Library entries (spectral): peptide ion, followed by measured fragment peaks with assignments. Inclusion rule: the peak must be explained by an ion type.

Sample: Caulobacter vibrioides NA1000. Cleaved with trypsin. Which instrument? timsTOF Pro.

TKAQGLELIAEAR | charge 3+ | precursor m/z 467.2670
[
[201.09]=2.60 [internal-AE]
[230.15]=4.85 [b2]
[246.15]=24.27 [y2]
[280.16]=2.95 [y5++]
[375.20]=20.37 [y3]
[412.22]=6.25 [b4-NH3]
[413.24]=3.27 [internal-GLEL]
[429.21]=4.64 [y4-NH3]
[429.25]=7.23 [b4]
[446.23]=100.00 [y4]
[469.24]=4.92 [b5-NH3]
[542.29]=2.85 [y5-NH3]
[559.32]=41.70 [y5]
[571.36]=6.85 [a6]
[582.32]=9.41 [b6-NH3]
[599.35]=8.57 [b6]
[672.40]=20.06 [y6]
[710.38]=8.71 [b7-H2O]
[728.39]=33.64 [b7]
[783.43]=7.94 [y7-H2O]
[801.45]=8.99 [y7]
[813.48]=3.65 [a8]
[823.46]=8.33 [b8-H2O]
[841.48]=9.52 [b8]
[954.55]=3.51 [b9]
]
Estimated confidence: 99%

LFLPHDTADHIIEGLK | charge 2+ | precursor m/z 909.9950
[
[233.16]=4.19 [a2]
[261.16]=4.31 [b2]
[317.22]=1.63 [y3]
[350.15]=2.75 [internal-PHD]
[374.24]=2.82 [b3]
[446.26]=3.60 [y4]
[559.34]=2.91 [y5]
[608.36]=2.29 [b5]
[637.26]=1.51 [internal-PHDTAD]
[672.43]=1.08 [y6]
[674.85]=3.23 [y12++]
[687.36]=1.18 [b12++]
[809.48]=7.80 [y7]
[853.45]=1.26 [y15++]
[995.55]=1.66 [y9]
[1010.48]=2.84 [b9]
[1096.59]=1.94 [y10]
[1147.55]=2.79 [b10]
[1211.62]=2.33 [y11]
[1260.63]=1.50 [b11]
[1348.69]=6.77 [y12]
[1427.73]=1.91 [y13-H2O]
[1445.74]=50.83 [y13]
[1558.82]=11.08 [y14]
[1672.87]=1.35 [b15]
[1818.97]=100.00 [precursor]
]
Estimated confidence: 99%

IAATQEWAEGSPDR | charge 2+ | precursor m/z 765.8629
[
[339.20]=4.74 [b4-H2O]
[357.21]=7.11 [b4]
[370.17]=4.40 [y3-NH3]
[387.20]=22.61 [y3]
[430.20]=4.53 [internal-ATQE]
[467.25]=4.94 [b5-H2O]
[468.24]=5.01 [b5-NH3]
[474.23]=9.14 [y4]
[485.27]=7.31 [b5]
[513.24]=4.67 [y5-H2O]
[531.25]=42.04 [y5]
[578.75]=8.73 [y10-H2O++]
[586.32]=4.47 [a6]
[587.76]=11.78 [y10++]
[597.29]=8.80 [b6-NH3]
[614.32]=13.34 [b6]
[660.29]=37.50 [y6]
[673.80]=9.95 [y12++]
[709.32]=19.30 [y13++]
[731.33]=70.26 [y7]
[782.38]=4.40 [b7-H2O]
[871.43]=15.77 [b8]
[917.40]=57.03 [y8]
[1046.46]=40.48 [y9]
[1174.51]=31.01 [y10]
[1275.57]=6.03 [y11]
[1346.60]=9.21 [y12]
[1530.72]=100.00 [precursor]
]
Estimated confidence: 99%

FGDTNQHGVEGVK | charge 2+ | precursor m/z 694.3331
[
[303.20]=5.62 [y3]
[320.12]=1.03 [b3]
[343.16]=1.02 [internal-GVEG]
[414.24]=1.09 [y4-H2O]
[432.25]=4.27 [y4]
[531.31]=3.08 [y5]
[535.21]=1.53 [b5]
[588.34]=9.96 [y6]
[592.29]=3.09 [y11++]
[663.27]=3.68 [b6]
[707.38]=1.24 [y7-H2O]
[725.39]=7.79 [y7]
[772.33]=2.87 [a7]
[800.33]=1.56 [b7]
[836.43]=2.13 [y8-NH3]
[853.45]=4.19 [y8]
[938.40]=1.23 [b9-H2O]
[949.48]=1.05 [y9-H2O]
[956.43]=2.01 [b9]
[967.49]=2.99 [y9]
[1050.53]=4.57 [y10-H2O]
[1068.54]=7.14 [y10]
[1085.48]=2.00 [b10]
[1142.49]=4.17 [b11]
[1222.56]=2.97 [y12-H2O]
[1240.60]=8.19 [y12]
[1241.56]=2.53 [b12]
[1387.66]=100.00 [precursor]
]
Estimated confidence: 99%